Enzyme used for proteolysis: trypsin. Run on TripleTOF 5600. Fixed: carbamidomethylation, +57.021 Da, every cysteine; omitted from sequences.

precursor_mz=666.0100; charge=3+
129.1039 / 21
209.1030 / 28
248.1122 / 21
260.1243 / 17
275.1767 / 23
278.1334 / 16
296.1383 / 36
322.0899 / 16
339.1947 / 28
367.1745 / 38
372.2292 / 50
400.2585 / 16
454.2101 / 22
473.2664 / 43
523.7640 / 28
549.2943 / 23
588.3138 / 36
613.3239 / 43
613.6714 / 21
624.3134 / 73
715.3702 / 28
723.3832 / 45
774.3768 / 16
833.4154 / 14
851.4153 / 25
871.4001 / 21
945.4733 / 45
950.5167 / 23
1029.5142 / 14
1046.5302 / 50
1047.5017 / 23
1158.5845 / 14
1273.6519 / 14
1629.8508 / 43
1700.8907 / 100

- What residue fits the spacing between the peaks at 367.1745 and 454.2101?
  gap=87.0356; residue=serine (S); residue mass=87.0320

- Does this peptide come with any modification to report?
  Negative.

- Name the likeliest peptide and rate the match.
  ASHASLGVQVTNDKDTPGAK
P(correct): 0.99

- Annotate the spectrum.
  275.1767 → y3
372.2292 → y4
473.2664 → y5
588.3138 → y6
945.4733 → y9
1046.5302 → y10
523.7640 → y10++
1273.6519 → y12
715.3702 → y14++
1629.8508 → y16
1700.8907 → y17
613.3239 → y18+++
296.1383 → b3
367.1745 → b4
454.2101 → b5
624.3134 → b7
723.3832 → b8
950.5167 → b10
129.1039 → y1-H2O
1029.5142 → y10-NH3
833.4154 → b9-H2O